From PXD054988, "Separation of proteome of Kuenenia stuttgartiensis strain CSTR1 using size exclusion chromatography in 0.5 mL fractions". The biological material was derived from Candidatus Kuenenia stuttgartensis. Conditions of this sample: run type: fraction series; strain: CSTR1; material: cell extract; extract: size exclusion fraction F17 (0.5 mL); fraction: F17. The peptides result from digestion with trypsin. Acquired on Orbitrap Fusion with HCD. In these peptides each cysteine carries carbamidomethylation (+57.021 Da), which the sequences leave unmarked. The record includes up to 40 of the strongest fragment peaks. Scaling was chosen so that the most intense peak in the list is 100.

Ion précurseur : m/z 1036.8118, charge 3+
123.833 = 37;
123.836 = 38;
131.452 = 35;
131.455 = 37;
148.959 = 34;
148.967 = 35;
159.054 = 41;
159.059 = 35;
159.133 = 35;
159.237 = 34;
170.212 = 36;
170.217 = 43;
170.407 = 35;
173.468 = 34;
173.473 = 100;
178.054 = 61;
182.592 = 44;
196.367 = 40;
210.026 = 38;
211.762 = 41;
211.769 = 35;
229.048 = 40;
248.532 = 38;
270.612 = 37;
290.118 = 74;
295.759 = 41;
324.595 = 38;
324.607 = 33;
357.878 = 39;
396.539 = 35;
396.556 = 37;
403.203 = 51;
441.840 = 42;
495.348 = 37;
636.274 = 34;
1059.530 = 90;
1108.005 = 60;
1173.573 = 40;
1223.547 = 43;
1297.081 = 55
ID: TGMIIFSGSPEGVMDEFHNPYAYNLYR
Confidence: fairly confident, 90%
Formula: C141H202N34O42S2
Precursor mass error: -0.7 ppm
Intensity explained: 24%
Cleavages seen: 7 of 26
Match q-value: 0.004
Protein match: Hydrazine synthase subunit alpha (kuste2861, Q1Q0T2)
Location: 190-216
Organism: Kuenenia stuttgartiensis
Stretches of unproven order: T1-M3, S7-S9, P10-H18, P20-R27
Ion assignments: 290.118: b3, 403.203: b4, 1059.530: y8, 1108.005: y18++, 1173.573: y9, 1223.547: y21++, 1297.081: y22++